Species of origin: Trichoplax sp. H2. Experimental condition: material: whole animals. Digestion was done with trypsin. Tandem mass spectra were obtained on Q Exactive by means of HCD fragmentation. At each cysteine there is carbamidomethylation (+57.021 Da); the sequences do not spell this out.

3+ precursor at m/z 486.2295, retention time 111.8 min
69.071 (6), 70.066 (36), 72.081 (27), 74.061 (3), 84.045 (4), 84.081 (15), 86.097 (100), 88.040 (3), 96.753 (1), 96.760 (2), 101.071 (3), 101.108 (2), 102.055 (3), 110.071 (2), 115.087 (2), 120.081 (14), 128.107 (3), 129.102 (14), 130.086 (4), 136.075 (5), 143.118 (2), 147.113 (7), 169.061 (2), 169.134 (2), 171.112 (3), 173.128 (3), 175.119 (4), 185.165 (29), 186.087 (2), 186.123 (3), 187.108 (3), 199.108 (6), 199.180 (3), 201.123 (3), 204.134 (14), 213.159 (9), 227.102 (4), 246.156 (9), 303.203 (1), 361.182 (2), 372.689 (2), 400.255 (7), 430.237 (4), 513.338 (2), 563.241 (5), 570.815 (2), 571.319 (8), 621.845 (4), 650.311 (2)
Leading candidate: KVGSYDPFSDDAR
Confidence in the match: fairly high, 90%
Monoisotopic mass: 1455.6630 Da; Explained intensity: 31%; Backbone bonds with an ion: 5 of 12; Residues whose order the peaks leave open: K1-D6, P7-F8, S9-D10
Peak labels:
imm P	70.07
imm V	72.08
imm K-17	84.08
imm F	120.08
y2	246.16
imm Y	136.08
y5	563.24
y1	175.12
imm D	88.04
b6	650.31
y3	361.18
a1	101.11